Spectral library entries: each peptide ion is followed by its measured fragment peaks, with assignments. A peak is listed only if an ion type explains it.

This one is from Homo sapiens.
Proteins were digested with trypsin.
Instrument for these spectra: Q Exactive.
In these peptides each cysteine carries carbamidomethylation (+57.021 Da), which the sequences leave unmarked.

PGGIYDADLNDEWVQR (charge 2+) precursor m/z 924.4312
101.07, 5 Imm-Q
127.09, 5 a2
136.08, 20 Imm-Y
143.12, 9 internal-GI-CO
155.08, 24 b2
159.09, 10 Imm-W
171.11, 7 internal-GI
175.12, 21 y1
184.11, 4 a3
212.10, 79 b3
228.13, 8 internal-LN
279.10, 6 internal-YD
286.15, 4 y2-NH3
297.19, 87 a4
303.18, 12 y2
325.19, 44 b4
402.25, 14 y3
460.26, 22 a5
488.25, 15 b5
585.27, 4 b6-H2O
588.33, 19 y4
603.28, 20 b6
646.32, 4 a7
674.31, 5 b7
699.36, 4 y5-H2O
717.37, 31 y5
789.34, 12 b8
832.39, 16 y6
929.41, 4 y7-NH3
946.44, 35 y7
1059.52, 48 y8
1131.48, 4 b11
1174.55, 50 y9
1245.58, 59 y10
1360.61, 69 y11
1506.64, 3 y12-NH3
1523.68, 100 y12
1636.74, 6 y13
1693.76, 8 y14
1750.78, 11 y15
Confidence: 99%

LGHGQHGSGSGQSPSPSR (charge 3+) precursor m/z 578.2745
101.07, 12 Imm-Q
110.07, 44 Imm-H
175.12, 13 y1
185.09, 8 internal-SP
272.15, 28 y5++
308.17, 10 b3
315.66, 12 b6++
323.14, 6 internal-HGQ
342.18, 6 y3-NH3
344.17, 10 b7++
359.20, 21 y3
387.69, 5 b8++
407.19, 5 b9-H2O++
416.20, 7 b9++
446.23, 20 y4
450.71, 11 b10-H2O++
459.71, 8 b10++
479.22, 7 b11-H2O++
488.23, 12 b11++
493.25, 5 b5
521.57, 5 y16+++
525.27, 6 y5-H2O
543.29, 100 y5
552.25, 22 b12++
572.27, 14 precursor-H2O+++
586.76, 12 b13-H2O++
595.77, 13 b13++
620.79, 8 y13++
630.32, 65 b6
704.32, 6 y15-H2O++
713.32, 9 y15++
741.35, 5 y7-NH3
758.38, 8 y7
810.37, 8 y17++
815.39, 16 y8
902.43, 8 y9
959.45, 11 y10
975.44, 11 b11
1046.48, 7 y11
1103.50, 20 b12
1172.51, 5 b13-H2O
Confidence: 99%

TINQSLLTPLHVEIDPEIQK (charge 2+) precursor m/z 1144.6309
101.07, 7 Imm-Q
110.07, 7 Imm-H
129.10, 6 y1-H2O
147.11, 8 y1
187.14, 16 a2
201.12, 9 internal-SL
215.14, 9 b2
227.10, 12 internal-PE
243.11, 20 internal-NQ
257.16, 13 y2-H2O
275.17, 15 y2
311.17, 7 b3-H2O
342.13, 6 internal-DPE
388.26, 12 y3
468.25, 6 internal-PEIQ
526.26, 12 b5-H2O
597.32, 5 y5-NH3
604.32, 8 y10++
614.35, 100 y5
639.34, 12 b6-H2O
657.35, 8 b6
729.37, 12 y6
752.42, 7 b7-H2O
971.50, 8 y8
1070.57, 8 y9
1135.61, 6 precursor-H2O++
1207.61, 7 y10
1218.68, 7 b11
1417.77, 63 y12
1518.80, 34 y13
1631.88, 16 y14
1674.89, 54 b15
Confidence: 99%